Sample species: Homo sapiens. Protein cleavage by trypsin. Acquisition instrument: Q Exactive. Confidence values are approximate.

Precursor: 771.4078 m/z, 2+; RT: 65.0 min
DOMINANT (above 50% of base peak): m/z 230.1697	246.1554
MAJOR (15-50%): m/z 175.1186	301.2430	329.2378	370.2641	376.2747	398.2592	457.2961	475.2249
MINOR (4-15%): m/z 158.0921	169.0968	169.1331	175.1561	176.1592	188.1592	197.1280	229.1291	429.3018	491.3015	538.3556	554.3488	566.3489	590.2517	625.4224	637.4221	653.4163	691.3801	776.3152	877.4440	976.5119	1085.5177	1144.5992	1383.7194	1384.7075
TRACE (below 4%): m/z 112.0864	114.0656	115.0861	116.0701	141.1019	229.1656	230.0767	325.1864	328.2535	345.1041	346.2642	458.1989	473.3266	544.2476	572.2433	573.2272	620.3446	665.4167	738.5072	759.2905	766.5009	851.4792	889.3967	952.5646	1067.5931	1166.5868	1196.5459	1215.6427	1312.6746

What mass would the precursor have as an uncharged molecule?
1540.801 Da, from (m/z − 1.00728) × 2.

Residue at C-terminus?
R, that is, arginine.

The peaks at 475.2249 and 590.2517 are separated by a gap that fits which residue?
Measured gap 115.0268 versus residue mass 115.0269: a match to asparagine (N) with deamidation.

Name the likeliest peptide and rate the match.
[TMT6plex]-VQPVIGEN[Deamidated]GGDAR 0.99

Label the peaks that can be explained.
230.1697 -> tag ion | 246.1554 -> y2 | 475.2249 -> y5 | 329.2378 -> b1 | 457.2961 -> b2 | 301.2430 -> a1 | 175.1186 -> y1 | 653.4163 -> b4 | 1085.5177 -> y11 | 590.2517 -> y6 | 158.0921 -> y1-NH3 | 625.4224 -> a4 | 429.3018 -> a2 | 169.1331 -> PV-CO internal | 229.1291 -> y2-NH3 | 197.1280 -> PV internal | 776.3152 -> y8 | 554.3488 -> b3 | 766.5009 -> b5 | 889.3967 -> y9 | 230.0767 -> N[Deamidated]GG internal | 1196.5459 -> y12-NH3 | 458.1989 -> y5-NH3 | 573.2272 -> y6-NH3 | 738.5072 -> a5 | 325.1864 -> QPV internal | 572.2433 -> y6-H2O | 112.0864 -> Imm-R-NH3 | 1067.5931 -> b8 | 759.2905 -> y8-NH3 | 345.1041 -> N[Deamidated]GGD internal | 952.5646 -> b7

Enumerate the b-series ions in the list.
b1, b2, b3, b4, b5, b7 and b8.

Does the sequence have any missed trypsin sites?
There are none.

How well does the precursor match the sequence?
With a calculated m/z of 771.4097, the error comes to -2.4 ppm.